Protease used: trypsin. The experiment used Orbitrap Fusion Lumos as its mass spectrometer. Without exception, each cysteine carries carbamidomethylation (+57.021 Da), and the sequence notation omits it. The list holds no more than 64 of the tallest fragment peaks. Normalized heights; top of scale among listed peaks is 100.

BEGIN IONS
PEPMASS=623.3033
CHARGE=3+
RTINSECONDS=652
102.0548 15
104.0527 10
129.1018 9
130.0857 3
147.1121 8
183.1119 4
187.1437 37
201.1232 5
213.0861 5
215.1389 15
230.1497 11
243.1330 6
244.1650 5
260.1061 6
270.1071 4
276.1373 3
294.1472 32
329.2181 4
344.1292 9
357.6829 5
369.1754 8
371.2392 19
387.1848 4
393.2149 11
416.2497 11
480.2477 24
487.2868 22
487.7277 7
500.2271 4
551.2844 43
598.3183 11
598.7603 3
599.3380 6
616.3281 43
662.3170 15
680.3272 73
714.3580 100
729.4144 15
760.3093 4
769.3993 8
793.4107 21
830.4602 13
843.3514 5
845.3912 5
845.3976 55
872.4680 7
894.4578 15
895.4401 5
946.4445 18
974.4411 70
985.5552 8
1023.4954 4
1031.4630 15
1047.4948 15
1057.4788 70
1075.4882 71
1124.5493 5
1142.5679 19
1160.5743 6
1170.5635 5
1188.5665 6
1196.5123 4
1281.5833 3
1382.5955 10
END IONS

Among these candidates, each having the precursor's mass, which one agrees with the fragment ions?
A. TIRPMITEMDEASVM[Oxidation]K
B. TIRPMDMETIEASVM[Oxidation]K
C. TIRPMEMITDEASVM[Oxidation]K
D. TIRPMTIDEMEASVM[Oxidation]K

(B)

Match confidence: 99%
What each peak is: 102.0548 (E immonium), 104.0527 (M immonium), 129.1018 (y1-H2O), 130.0857 (y1-NH3), 147.1121 (y1), 187.1437 (a2), 215.1389 (b2), 230.1497 (y2-CH4SO), 243.1330 (int IE), 276.1373 (y2-H2O), 294.1472 (y2), 329.2181 (y3-CH4SO), 344.1292 (int PMD), 357.6829 (b6^2), 371.2392 (b3), 387.1848 (int EASV), 393.2149 (y3), 416.2497 (y4-CH4SO), 480.2477 (y4), 487.2868 (y5-CH4SO), 487.7277 (b8^2), 500.2271 (int RPMD), 551.2844 (y5), 599.3380 (b5), 616.3281 (y6-CH4SO), 662.3170 (y6-H2O), 680.3272 (y6), 714.3580 (b6), 729.4144 (y7-CH4SO), 793.4107 (y7), 830.4602 (y8-CH4SO), 845.3976 (b7), 894.4578 (y8), 946.4445 (a8), 974.4411 (b8), 1023.4954 (y9), 1047.4948 (a9), 1057.4788 (b9-H2O), 1075.4882 (b9), 1160.5743 (a10), 1170.5635 (b10-H2O), 1188.5665 (b10), 1382.5955 (y12-H2O)